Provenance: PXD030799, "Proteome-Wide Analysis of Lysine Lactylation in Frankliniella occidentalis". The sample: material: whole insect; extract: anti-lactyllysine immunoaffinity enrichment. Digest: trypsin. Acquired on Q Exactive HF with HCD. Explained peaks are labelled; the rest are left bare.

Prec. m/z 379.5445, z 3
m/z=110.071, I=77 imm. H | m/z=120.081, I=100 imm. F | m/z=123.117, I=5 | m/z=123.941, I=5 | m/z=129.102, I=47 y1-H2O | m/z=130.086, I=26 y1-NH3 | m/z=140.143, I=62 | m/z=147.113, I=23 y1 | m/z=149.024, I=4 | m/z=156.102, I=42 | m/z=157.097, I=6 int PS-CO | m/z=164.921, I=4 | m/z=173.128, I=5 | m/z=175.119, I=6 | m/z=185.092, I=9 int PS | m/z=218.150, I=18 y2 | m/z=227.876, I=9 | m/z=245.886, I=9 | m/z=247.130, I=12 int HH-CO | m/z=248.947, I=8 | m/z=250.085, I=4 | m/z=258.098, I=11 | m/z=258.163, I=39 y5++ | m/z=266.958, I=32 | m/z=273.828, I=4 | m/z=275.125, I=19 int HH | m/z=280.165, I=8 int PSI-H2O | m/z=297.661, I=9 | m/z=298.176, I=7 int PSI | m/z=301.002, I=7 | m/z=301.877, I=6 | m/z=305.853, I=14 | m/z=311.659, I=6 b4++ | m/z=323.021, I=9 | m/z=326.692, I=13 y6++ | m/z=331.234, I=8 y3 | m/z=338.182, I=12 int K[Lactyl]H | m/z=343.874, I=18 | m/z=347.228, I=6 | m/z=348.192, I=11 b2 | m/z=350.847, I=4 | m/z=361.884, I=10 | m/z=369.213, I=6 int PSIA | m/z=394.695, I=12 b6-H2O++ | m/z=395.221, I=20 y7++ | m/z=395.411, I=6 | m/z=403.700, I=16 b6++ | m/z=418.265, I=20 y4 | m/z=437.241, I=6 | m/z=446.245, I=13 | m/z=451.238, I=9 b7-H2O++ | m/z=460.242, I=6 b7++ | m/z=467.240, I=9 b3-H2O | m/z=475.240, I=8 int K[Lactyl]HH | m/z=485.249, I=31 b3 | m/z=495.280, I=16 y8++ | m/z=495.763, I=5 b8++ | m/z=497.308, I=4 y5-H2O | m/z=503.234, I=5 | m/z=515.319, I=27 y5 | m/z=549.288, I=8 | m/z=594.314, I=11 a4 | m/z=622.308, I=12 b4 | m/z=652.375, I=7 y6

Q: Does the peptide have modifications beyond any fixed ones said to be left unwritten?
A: Yes; lactylation on K2.

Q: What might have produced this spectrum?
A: {"FK[Lactyl]HHPSIAK": "fairly confident, 90%"}

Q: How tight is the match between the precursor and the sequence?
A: m/z (calc) = 379.5452; error = -1.9 ppm.

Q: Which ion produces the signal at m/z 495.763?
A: m/z 495.763 represents b8++, namely the first 8 residues (FKHHPSIA), charge 2+.

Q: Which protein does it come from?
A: Electron transfer flavoprotein-ubiquinone oxidoreductase (LOC113214584, A0A9C6X7V3, Frankliniella occidentalis), residues 341 to 349.

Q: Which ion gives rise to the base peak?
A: m/z 120.081, ion imm. F, the immonium ion of phenylalanine.